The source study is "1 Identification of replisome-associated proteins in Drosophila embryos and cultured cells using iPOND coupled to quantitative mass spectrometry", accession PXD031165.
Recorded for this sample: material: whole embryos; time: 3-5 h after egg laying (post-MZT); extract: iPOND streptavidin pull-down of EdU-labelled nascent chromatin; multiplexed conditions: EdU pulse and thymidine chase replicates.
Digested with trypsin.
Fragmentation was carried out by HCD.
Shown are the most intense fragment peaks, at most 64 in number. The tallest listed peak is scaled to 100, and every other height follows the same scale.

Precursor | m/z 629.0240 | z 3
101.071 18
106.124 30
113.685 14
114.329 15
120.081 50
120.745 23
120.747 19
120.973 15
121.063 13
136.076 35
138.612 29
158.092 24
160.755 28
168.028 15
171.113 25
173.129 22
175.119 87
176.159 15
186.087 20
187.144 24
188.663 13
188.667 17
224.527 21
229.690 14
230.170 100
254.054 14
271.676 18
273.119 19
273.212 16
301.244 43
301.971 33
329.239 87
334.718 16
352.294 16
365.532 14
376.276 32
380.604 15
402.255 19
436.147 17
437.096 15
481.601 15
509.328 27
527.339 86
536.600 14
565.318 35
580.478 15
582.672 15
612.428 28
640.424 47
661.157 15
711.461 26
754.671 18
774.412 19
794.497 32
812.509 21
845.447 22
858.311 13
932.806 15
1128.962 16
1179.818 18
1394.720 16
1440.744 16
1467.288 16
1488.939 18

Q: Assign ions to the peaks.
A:
  175.119 y1
  774.412 y7
  845.447 y8
  329.239 b1
  527.339 b3
  640.424 b4
  711.461 b5
  812.509 b6
  158.092 y1-NH3
  273.119 y2-NH3
  509.328 b3-H2O
  794.497 b6-H2O
  301.244 a1
  612.428 a4
  230.170 intact tag

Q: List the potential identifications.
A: [+229.1629]-VPTIATVEALNASVDR
Confidence in the match: 0.99
Other candidates: n/a

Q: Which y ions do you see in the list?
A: y1, y7 and y8.